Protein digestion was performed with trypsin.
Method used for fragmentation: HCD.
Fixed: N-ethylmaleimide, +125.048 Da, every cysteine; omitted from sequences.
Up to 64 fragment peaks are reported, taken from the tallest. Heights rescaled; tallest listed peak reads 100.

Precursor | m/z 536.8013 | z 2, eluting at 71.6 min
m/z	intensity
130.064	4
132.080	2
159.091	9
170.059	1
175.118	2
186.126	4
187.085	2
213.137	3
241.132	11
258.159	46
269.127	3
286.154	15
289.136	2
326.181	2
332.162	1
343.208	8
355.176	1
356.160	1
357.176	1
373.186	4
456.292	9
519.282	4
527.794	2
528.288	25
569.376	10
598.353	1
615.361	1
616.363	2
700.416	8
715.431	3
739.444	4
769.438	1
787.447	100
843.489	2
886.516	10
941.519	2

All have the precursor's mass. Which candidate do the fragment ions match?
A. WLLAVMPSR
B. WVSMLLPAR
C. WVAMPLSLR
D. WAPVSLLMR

Answer: B (WVSMLLPAR). Matched ions (b and y): 2 for A, 9 for B, 4 for C and 3 for D.

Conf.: 99%
Fragment ions: 159.09 [Imm-W], 175.12 [y1], 258.16 [a2], 286.15 [b2], 326.18 [y3-NH3], 332.16 [internal-SML], 343.21 [y3], 355.18 [b3-H2O], 373.19 [b3], 456.29 [y4], 527.79 [prec-H2O++], 528.29 [prec-NH3++], 569.38 [y5], 700.42 [y6], 769.44 [y7-H2O], 787.45 [y7], 886.52 [y8]